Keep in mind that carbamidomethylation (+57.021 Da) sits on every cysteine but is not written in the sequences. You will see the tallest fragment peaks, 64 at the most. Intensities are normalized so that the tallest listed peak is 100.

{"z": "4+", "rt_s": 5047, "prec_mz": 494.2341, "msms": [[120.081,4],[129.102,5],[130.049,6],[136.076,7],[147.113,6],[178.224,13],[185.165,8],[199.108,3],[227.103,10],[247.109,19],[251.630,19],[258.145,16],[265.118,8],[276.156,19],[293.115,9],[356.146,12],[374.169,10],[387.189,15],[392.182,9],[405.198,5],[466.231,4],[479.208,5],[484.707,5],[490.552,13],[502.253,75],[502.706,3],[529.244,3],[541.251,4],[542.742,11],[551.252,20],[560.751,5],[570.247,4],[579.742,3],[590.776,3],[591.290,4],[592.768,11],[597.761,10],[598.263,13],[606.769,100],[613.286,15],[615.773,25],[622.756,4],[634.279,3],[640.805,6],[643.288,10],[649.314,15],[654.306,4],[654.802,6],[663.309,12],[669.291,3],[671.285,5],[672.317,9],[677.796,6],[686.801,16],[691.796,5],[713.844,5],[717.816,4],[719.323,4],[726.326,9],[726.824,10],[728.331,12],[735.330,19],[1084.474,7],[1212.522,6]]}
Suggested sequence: EYVLPSFEVQLEPEEK + a calcium ion in place of two protons (+37.947 Da) (site open)
Conf.: 0.90
Protein: Complement C3 (C3, Q2UVX4)
Organism: Bos taurus
Precursor neutral mass: 1972.907 Da
Ion assignments:
- immonium F, 120.081
- y1-H2O, 129.102
- immonium Y, 136.076
- y1, 147.113
- internal-EP-CO, 199.108
- internal-EP, 227.103
- y4 2+, 251.630
- y2-H2O, 258.145
- a2, 265.118
- y2, 276.156
- b2, 293.115
- internal-EPE, 356.146
- b3-H2O, 374.169
- y3-H2O, 387.189
- b3, 392.182
- y3, 405.198
- y4, 502.253
- y9-H2O 2+, 560.751
- y5-H2O, 613.286
- y10-H2O 2+, 634.279
- y10 2+, 643.288
- y11-H2O 2+, 677.796
- y11 2+, 686.801
- y12-H2O 2+, 726.326
- y12-NH3 2+, 726.824
- y12 2+, 735.330
- b9-H2O, 1084.474
- b10-H2O, 1212.522

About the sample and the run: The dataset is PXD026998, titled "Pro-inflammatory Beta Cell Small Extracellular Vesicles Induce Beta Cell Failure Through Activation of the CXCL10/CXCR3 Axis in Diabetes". Material from Mus musculus was analysed. Recorded for this sample: strain: MIN6; material: small extracellular vesicles from beta cells. The proteins were cleaved with trypsin. Precursors were fragmented using HCD; instrument: Orbitrap Fusion Lumos.